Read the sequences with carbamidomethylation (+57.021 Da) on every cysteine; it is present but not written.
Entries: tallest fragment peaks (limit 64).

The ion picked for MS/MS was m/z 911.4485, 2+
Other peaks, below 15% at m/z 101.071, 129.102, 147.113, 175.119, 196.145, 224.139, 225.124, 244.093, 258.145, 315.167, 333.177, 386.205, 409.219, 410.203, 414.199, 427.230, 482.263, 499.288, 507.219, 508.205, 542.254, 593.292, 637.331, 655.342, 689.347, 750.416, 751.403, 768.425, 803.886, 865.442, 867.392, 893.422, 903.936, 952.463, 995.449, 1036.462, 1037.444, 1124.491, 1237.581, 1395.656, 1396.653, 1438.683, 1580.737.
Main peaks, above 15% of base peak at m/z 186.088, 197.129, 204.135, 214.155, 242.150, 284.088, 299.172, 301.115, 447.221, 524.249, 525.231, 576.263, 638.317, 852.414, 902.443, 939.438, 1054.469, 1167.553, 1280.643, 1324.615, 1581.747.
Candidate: QLGQDLLN(deam)SYIENEGK (high, 99%)
Mods: deamidation on N8 | Theoretical neutral mass: 1820.8792 Da | Bond coverage: 14 of 15 | Source protein: Heat shock 70 kDa protein 4L (HSPA4L, O95757) | Order not fixed by the main ion series: Q1-L2
Peak identities:
147.113  y1 +K
204.135  y2 +G
333.177  y3 +E
447.221  y4 +N
576.263  y5 +E
689.347  y6 +I
852.414  y7 +Y
939.438  y8 +S
1054.469  y9 +N(deam)
1167.553  y10 +L
1280.643  y11 +L
1395.656  y12 +D
1580.737  y14 +GQ
242.150  b2 +QL
299.172  b3 +G
427.230  b4 +Q
542.254  b5 +D
655.342  b6 +L
768.425  b7 +L
129.102  y1-H2O
315.167  y3-H2O
1036.462  y9-H2O
1037.444  y9-NH3
224.139  b2-H2O
225.124  b2-NH3
409.219  b4-H2O
410.203  b4-NH3
524.249  b5-H2O
525.231  b5-NH3
637.331  b6-H2O
638.317  b6-NH3
750.416  b7-H2O
751.403  b7-NH3
865.442  b8-H2O
101.071  a1
214.155  a2
902.443  precursor-H2O^2+
186.088  internal GQ
244.093  internal QD
301.115  internal GQD
414.199  internal LGQD
1396.653  y12 13C
1581.747  y14 13C
Likely interfering peptide: SGLQLSLEQGTGENSFR/2 at m/z 911.95, with y1 175.119, b3 258.145, b4 386.205, b5 499.288, y8 867.392, y9 995.449, y10 1124.491, y11 1237.581, y12 1324.615

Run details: Origin (species): Homo sapiens. Sample conditions: strain: K562; material: cytoplasmic fraction; extract: total protein; method: nanoLC-MS/MS Q Exactive Plus, data-dependent. Enzyme: trypsin. For these spectra the fragmentation method was HCD.